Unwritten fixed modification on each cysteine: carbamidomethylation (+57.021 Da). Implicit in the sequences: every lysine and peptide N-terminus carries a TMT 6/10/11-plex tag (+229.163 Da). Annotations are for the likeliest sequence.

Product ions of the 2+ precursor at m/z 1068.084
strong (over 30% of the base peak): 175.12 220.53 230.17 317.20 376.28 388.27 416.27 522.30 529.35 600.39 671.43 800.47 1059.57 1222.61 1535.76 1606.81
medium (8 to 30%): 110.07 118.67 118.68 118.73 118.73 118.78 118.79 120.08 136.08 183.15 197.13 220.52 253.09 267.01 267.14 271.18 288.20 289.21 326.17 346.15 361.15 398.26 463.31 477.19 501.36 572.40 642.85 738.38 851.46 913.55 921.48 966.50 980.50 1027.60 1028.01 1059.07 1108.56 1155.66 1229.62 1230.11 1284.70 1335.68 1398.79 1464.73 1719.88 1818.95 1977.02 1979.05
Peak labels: 175.12 y1 +R, 288.20 y2 +L, 522.30 y4 +AY, 738.38 y6 +SE, 851.46 y7 +L, 980.50 y8 +E, 1108.56 y9 +Q, 1222.61 y10 +N, 1464.73 y12 +EL, 1535.76 y13 +A, 1606.81 y14 +A, 1719.88 y15 +L, 1818.95 y16 +V, 317.20 b1 +S, 416.27 b2 +V, 529.35 b3 +L, 600.39 b4 +A, 671.43 b5 +A, 800.47 b6 +E, 913.55 b7 +L, 1027.60 b8 +N, 1155.66 b9 +Q, 1284.70 b10 +E, 271.18 y2-NH3, 398.26 b2-H2O, 289.21 a1, 388.27 a2, 501.36 a3, 572.40 a4, 1059.07 parent-H2O++, 1059.57 parent-NH3++, 136.08 imm Y, 230.17 whole tag
Matches:
1. SVLAAELNQELSEAYLR	99%
PTMs: only the fixed ones | Molecular formula: C91[13C]4H156N23[15N]O31 | Calculated monoisotopic mass: 2134.1473 Da | Bond coverage: 14 of 16 | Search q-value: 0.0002 | From protein: ATP-binding protein (E8L03_03200, A0ABX6NBM4) | Position in protein: 347-363 | Species: Oceanidesulfovibrio marinus | Observed mass: 2134.153 Da | Order not fixed by the main ion series: S12-E13, A14-Y15

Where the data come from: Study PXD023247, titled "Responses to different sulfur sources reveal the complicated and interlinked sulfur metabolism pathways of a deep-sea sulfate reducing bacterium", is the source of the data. Derived from Oceanidesulfovibrio marinus. Recorded for this sample: run type: fraction series; strain: CS1; material: cells. The proteins were cleaved with trypsin. MS/MS on Q Exactive Plus, fragmentation by HCD.